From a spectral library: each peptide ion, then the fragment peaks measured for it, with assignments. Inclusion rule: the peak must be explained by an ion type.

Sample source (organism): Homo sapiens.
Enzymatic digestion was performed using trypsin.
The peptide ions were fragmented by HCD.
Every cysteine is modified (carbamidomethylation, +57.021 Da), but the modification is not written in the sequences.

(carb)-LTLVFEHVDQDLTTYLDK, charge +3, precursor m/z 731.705
120.080 (100) immonium F; 129.102 (93) a1; 130.086 (18) y1-NH3; 136.075 (37) immonium Y; 147.112 (38) y1;
157.097 (64) b1; 240.133 (53) b2-H2O; 258.144 (59) b2; 262.139 (50) y2; 353.217 (44) b3-H2O;
371.230 (33) b3; 375.222 (37) y3; 414.173 (31) int FEH; 513.246 (20) int VFEH; 538.286 (27) y4;
639.334 (20) y5; 740.375 (56) y6; 862.411 (21) y14 2+; 911.944 (27) y15 2+; 912.444 (35) y15 2+ iso1;
968.485 (25) y8; 1019.010 (24) y17 2+; 1310.642 (22) y11; 1311.643 (24) y11 iso1
Assignment confidence: 0.99

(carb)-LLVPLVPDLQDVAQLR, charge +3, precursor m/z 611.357
129.102 (26) a1; 157.097 (57) b1; 175.119 (9) y1; 183.149 (35) int PL-CO; 185.092 (2) int PD-CO;
197.128 (2) int VP; 211.143 (81) int PL; 213.087 (11) int PD; 242.184 (9) a2; 244.092 (2) int QD;
270.180 (100) b2; 288.201 (2) y2; 310.211 (30) int LVP; 326.169 (8) int PDL; 341.252 (4) a3;
369.249 (16) b3; 406.223 (4) y7-H2O 2+; 416.258 (7) y3; 454.228 (6) int PDLQ; 487.297 (27) y4;
522.290 (5) int PLVPD; 569.256 (7) int PDLQD; 577.811 (16) y10 2+; 586.365 (26) y5; 627.341 (5) y11 2+;
635.376 (2) int PLVPDL; 668.317 (2) int PDLQDV; 701.392 (33) y6; 732.408 (2) y13 2+; 812.419 (4) y7-NH3;
829.448 (18) y7; 942.536 (16) y8; 1057.553 (8) y9; 1136.599 (2) y10-H2O; 1137.589 (5) y10-NH3;
1154.612 (97) y10; 1253.688 (7) y11
Assignment confidence: 0.99